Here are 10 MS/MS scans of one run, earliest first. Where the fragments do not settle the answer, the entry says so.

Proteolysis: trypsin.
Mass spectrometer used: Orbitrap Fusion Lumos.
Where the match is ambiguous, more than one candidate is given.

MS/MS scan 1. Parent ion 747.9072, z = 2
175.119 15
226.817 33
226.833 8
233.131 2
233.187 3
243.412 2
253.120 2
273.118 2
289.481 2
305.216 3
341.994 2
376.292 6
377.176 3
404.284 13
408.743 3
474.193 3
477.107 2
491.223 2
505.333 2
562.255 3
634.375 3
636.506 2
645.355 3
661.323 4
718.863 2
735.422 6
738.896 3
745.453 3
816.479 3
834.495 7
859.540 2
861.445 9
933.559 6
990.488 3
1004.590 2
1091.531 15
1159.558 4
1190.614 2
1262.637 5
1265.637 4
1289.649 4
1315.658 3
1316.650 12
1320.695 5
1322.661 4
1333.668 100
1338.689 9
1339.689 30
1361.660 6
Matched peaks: y1 = 175.119 | y3 = 377.176 | y4 = 491.223 | y5 = 562.255 | y6 = 661.323 | y8 = 861.445 | y9 = 990.488 | y10 = 1091.531 | b1 = 404.284 | b2 = 505.333 | b3 = 634.375 | b4 = 735.422 | b5 = 834.495 | b6 = 933.559 | b7 = 1004.590 | b10 = 1320.695 | y2-NH3 = 273.118 | y4-NH3 = 474.193 | b5-H2O = 816.479 | a1 = 376.292 | precursor-H2O(2+) = 738.896 | intact tag = 305.216
Matches: {"(tmtpro)-VTETVVANSDR": "99%"}
Modifications: a TMTpro tag on the N-terminus
Theoretical neutral mass: 1493.8010 Da
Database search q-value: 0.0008
Protein: ATP synthase subunit c (H, Q6MRR2)
Precursor neutral mass: 1493.800 Da
Peptide ends: one end was not made by the enzyme
Order taken from the database: S9-D10

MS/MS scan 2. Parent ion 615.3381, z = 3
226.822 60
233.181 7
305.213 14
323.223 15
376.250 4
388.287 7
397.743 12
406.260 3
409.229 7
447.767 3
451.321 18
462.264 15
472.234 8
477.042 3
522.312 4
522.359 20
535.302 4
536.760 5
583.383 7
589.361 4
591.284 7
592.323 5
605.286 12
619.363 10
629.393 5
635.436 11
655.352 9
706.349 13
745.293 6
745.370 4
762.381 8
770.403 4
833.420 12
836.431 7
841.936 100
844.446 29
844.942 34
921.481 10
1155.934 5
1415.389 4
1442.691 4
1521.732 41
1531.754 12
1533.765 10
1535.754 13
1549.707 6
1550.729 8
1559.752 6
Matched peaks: y1 = 451.321 | y2 = 522.359 | y3 = 635.436 | y5(2+) = 462.264 | y9(2+) = 655.352 | b1 = 406.260 | b2 = 535.302 | b3 = 592.323 | b6 = 921.481 | b8(2+) = 605.286 | intact tag = 305.213
Matches: {"(tmtpro)-TEGLTDEHIAK(tmtpro) with a sodium ion in place of a proton (+21.982 Da) (unlocalised)": "90%"}
Protein: Small ribosomal subunit protein uS13 (rpsM, Q6MJ33)
Precursor neutral mass: 1842.992 Da

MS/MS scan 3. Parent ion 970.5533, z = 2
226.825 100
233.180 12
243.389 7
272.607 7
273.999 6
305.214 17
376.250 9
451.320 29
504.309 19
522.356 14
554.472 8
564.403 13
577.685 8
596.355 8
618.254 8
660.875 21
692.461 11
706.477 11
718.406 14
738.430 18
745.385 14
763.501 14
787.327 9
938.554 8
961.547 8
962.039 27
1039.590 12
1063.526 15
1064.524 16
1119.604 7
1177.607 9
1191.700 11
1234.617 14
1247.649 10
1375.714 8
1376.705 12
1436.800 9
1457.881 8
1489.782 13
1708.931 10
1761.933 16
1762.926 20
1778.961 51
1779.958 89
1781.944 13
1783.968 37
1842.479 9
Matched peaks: y1 = 451.320 | y2 = 564.403 | y3 = 692.461 | y4 = 763.501 | b1 = 376.250 | b2 = 504.309 | b4 = 718.406 | b7 = 1063.526 | b9 = 1247.649 | b10 = 1375.714 | precursor-NH3(2+) = 961.547 | intact tag = 305.214 | b7 13C = 1064.524
Matches: {"(tmtpro)-AQVDETDIAQIK(tmtpro) at M+1": "99%"}
Modifications: a TMTpro tag on the N-terminus and a TMTpro tag on K12
Theoretical neutral mass: 1938.0919 Da
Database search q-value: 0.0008
Protein: Probable macrolide-specific efflux protein (Bd0708, Q6MPY0)
Precursor neutral mass: 1939.092 Da (M+1 peak)
Order taken from the database: V3-D4, E5-D7

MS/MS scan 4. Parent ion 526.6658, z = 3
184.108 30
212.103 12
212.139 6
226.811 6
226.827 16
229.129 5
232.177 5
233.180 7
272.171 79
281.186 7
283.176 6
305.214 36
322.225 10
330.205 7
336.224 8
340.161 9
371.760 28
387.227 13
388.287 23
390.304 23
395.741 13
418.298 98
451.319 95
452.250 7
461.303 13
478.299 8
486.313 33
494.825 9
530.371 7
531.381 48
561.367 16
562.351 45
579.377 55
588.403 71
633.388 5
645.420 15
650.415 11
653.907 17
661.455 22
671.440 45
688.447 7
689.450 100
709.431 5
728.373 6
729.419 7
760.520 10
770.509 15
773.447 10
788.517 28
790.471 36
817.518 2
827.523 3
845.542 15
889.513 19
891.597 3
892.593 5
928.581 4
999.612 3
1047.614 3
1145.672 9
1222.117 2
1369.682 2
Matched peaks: y1 = 451.319 | y2 = 579.377 | y3 = 650.415 | y5 = 790.471 | y5(2+) = 395.741 | y8 = 1047.614 | b1 = 418.298 | b2 = 531.381 | b3 = 588.403 | b4 = 689.450 | b5 = 788.517 | b6 = 845.542 | b7 = 928.581 | b8 = 999.612 | y2-H2O = 561.367 | y2-NH3 = 562.351 | y3-NH3 = 633.388 | y5-NH3 = 773.447 | y5-NH3(2+) = 387.227 | b4-H2O = 671.440 | b5-H2O = 770.509 | b6-H2O = 827.523 | a1 = 390.304 | a4 = 661.455 | a5 = 760.520 | GT(-h2o)A internal = 212.103 | GT(-h2o)AQ internal = 340.161 | intact tag = 305.214
Matches: {"(tmtpro)-LIGTVGT(-h2o)AQK(tmtpro)": "90%"}
Modifications: a TMTpro tag on the N-terminus, dehydration on T7 and a TMTpro tag on K10
Theoretical neutral mass: 1576.9798 Da
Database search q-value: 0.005
Precursor neutral mass: 1576.976 Da
Order taken from the database: none

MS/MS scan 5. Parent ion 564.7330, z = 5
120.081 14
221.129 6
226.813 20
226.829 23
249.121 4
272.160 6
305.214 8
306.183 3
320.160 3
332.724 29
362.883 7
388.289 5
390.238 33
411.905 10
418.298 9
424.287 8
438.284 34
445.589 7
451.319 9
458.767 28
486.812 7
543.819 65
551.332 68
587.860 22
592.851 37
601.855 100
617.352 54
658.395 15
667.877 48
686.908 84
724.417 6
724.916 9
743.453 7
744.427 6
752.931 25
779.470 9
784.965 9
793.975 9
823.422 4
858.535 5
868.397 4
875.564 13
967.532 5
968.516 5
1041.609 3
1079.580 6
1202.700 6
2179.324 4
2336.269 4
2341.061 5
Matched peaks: y1 = 451.319 | y3(2+) = 332.724 | y4 = 779.470 | y4(2+) = 390.238 | y5(2+) = 458.767 | y5(3+) = 306.183 | y7(2+) = 543.819 | y7(3+) = 362.883 | y8(2+) = 617.352 | y8(3+) = 411.905 | y9(2+) = 667.877 | y9(3+) = 445.589 | y10(2+) = 724.417 | y11(2+) = 752.931 | b5 = 875.564 | b5(2+) = 438.284 | b6(2+) = 486.812 | b7(2+) = 551.332 | b8 = 1202.700 | b8(2+) = 601.855 | b9(2+) = 658.395 | b10(2+) = 686.908 | b11(2+) = 743.453 | b12(2+) = 793.975 | b5-NH3 = 858.535 | b8-H2O(2+) = 592.851 | b12-H2O(2+) = 784.965 | TF-CO internal = 221.129 | TF internal = 249.121 | TIG internal = 272.160 | TFA internal = 320.160 | immonium F = 120.081 | intact tag = 305.214 | y10(2+) 13C = 724.916
Matches: {"(tmtpro)-RSTILPETIGLTFAVHN(deam)GRK(tmtpro)": "98%"}
Modifications: a TMTpro tag on the N-terminus, deamidation on N17 and a TMTpro tag on K20
Theoretical neutral mass: 2818.6314 Da
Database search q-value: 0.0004
Protein: Small ribosomal subunit protein uS19 (rpsS, Q6MJ18)
Precursor neutral mass: 2818.629 Da
Order taken from the database: R1-L5, A14-V15, G18-R19

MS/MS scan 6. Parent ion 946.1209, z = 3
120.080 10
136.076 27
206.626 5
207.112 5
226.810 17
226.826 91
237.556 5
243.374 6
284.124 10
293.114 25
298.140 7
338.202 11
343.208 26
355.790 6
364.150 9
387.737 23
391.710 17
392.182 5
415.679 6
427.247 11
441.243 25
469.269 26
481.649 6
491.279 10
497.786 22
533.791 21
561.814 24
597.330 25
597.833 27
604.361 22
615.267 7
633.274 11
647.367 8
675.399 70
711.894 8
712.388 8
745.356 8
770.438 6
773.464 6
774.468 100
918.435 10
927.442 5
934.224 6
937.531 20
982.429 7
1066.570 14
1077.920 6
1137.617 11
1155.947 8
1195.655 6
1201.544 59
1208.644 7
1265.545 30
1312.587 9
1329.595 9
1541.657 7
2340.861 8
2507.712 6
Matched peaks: y3 = 343.208 | y8 = 982.429 | y11 = 1265.545 | y11(2+) = 633.274 | b2 = 491.279 | b3 = 604.361 | b4 = 675.399 | b5 = 774.468 | b6 = 937.531 | b7 = 1066.570 | b8 = 1137.617 | b9 = 1208.644 | y8-CH4SO = 918.435 | y11-CH4SO = 1201.544 | PGE internal = 284.124 | EPA internal = 298.140 | YEA internal = 364.150 | VYE internal = 392.182 | immonium F = 120.080 | immonium Y = 136.076
Matches: {"(tmtpro)-DAIAVYEAASFQPGEAEM(ox)YEPAR at M+1": "95%"}
Modifications: a TMTpro tag on the N-terminus and oxidation on M18
Theoretical neutral mass: 2834.3394 Da
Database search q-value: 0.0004
Protein: Chemotaxis protein (Bd0663, Q6MQ24)
Precursor neutral mass: 2835.341 Da (M+1 peak)
Order taken from the database: D1-A2, S10-Q12, P13-E15, A16-E20, P21-R23

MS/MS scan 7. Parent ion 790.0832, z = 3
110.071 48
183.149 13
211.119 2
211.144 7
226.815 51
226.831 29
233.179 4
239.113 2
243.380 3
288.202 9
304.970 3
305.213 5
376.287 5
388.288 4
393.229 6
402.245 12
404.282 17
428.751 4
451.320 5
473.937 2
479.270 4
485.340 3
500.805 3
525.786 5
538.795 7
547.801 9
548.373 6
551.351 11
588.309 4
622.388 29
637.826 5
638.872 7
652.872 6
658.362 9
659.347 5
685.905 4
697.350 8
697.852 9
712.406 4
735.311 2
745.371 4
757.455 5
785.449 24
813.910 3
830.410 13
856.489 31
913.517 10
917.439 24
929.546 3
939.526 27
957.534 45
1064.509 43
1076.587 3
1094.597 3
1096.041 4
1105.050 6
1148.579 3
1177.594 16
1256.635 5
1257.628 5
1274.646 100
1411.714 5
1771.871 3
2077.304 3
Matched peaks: y2 = 288.202 | y3 = 402.245 | y5 = 588.309 | y6 = 659.347 | y8 = 830.410 | y9 = 917.439 | y10 = 1064.509 | y11 = 1177.594 | y12 = 1274.646 | y12(2+) = 637.826 | y13 = 1411.714 | b1 = 404.282 | b2 = 551.351 | b3 = 622.388 | b4 = 785.449 | b5 = 856.489 | b6 = 957.534 | b7 = 1094.597 | b7(2+) = 547.801 | b9(2+) = 652.872 | y12-H2O = 1256.635 | y12-NH3 = 1257.628 | y13-H2O(2+) = 697.350 | b6-H2O = 939.526 | b7-H2O = 1076.587 | b7-H2O(2+) = 538.795 | a1 = 376.287 | a4 = 757.455 | a6 = 929.546 | PI-CO internal = 183.149 | TH-CO internal = 211.119 | PI internal = 211.144 | TH internal = 239.113 | immonium H = 110.071 | intact tag = 305.213 | y13-H2O(2+) 13C = 697.852
Matches: {"(tmtpro)-VFAYATHPIFSGNAAN(deam)NLR": "95%"}
Modifications: a TMTpro tag on the N-terminus and deamidation on N16
Theoretical neutral mass: 2367.2296 Da
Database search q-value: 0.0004
Precursor neutral mass: 2367.228 Da
Order taken from the database: G12-N13, A15-N16, L18-R19

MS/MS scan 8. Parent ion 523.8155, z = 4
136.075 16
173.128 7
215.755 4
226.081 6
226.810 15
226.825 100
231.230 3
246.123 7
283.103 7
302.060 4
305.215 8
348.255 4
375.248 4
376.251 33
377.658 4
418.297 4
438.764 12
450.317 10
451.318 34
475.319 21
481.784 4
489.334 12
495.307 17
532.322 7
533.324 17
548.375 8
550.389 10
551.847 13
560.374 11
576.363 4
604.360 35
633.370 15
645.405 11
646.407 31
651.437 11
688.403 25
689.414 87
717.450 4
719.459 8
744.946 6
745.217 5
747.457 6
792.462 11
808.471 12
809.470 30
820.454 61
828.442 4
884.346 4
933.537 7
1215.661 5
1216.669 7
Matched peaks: y1 = 451.318 | y2 = 548.375 | y5(2+) = 438.764 | y6(2+) = 495.307 | y7(2+) = 551.847 | y10(2+) = 688.403 | y11(2+) = 744.946 | y12(2+) = 809.470 | b1 = 376.251 | b2 = 475.319 | b3 = 604.360 | b4 = 717.450 | a1 = 348.255 | a3 = 576.363 | intact tag = 305.215
Matches: {"(tmtpro)-AVEIGS(-h2o)FLLGRDPK(tmtpro)": "85%"}
Modifications: a TMTpro tag on the N-terminus, dehydration on S6 and a TMTpro tag on K14
Theoretical neutral mass: 2091.2338 Da
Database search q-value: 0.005
Precursor neutral mass: 2091.233 Da
Order taken from the database: G5-F7, G10-D12

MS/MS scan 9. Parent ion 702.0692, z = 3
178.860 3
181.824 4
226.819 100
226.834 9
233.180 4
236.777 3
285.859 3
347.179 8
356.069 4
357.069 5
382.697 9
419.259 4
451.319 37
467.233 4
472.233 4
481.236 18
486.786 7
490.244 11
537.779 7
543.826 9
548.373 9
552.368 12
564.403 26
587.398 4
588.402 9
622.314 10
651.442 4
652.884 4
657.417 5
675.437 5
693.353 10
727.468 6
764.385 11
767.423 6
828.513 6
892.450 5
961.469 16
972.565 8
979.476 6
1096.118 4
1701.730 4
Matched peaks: y1 = 451.319 | y2 = 564.403 | y3 = 727.468 | y4 = 828.513 | b2 = 622.314 | b3 = 693.353 | b4 = 764.385 | b5 = 892.450 | b6 = 979.476 | b6-H2O = 961.469
Matches: {"(tmtpro)-W(ox)DAAQSLLATYIK(tmtpro)": "75%"}
Precursor neutral mass: 2103.186 Da

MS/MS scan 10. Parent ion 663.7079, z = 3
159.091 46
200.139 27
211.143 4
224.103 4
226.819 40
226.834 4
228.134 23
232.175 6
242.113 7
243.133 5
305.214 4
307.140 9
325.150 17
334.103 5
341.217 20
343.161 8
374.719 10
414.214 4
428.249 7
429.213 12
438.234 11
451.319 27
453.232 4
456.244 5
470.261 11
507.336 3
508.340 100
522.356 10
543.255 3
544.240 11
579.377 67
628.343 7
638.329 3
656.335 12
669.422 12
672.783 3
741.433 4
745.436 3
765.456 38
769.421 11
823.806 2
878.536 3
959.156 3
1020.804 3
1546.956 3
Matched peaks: y1 = 451.319 | y2 = 508.340 | y3 = 579.377 | y4 = 765.456 | y5 = 878.536 | b2 = 228.134 | b3 = 341.217 | b4 = 470.261 | b5 = 656.335 | b6 = 769.421 | y4-NH3(2+) = 374.719 | b4-NH3 = 453.232 | b5-H2O = 638.329 | a2 = 200.139 | a5 = 628.343 | LP internal = 211.143 | PGS-H2O internal = 224.103 | PGS internal = 242.113 | IE internal = 243.133 | PGST internal = 343.161 | IEW internal = 429.213 | PGSTI internal = 456.244 | immonium W = 159.091 | intact tag = 305.214
Matches: {"NLIEWLPGSTIWAGK(tmtpro)": "99%"}
Modifications: a TMTpro tag on K15
Theoretical neutral mass: 1988.1056 Da
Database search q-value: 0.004
Precursor neutral mass: 1988.102 Da
Order taken from the database: N1-L2, P7-T10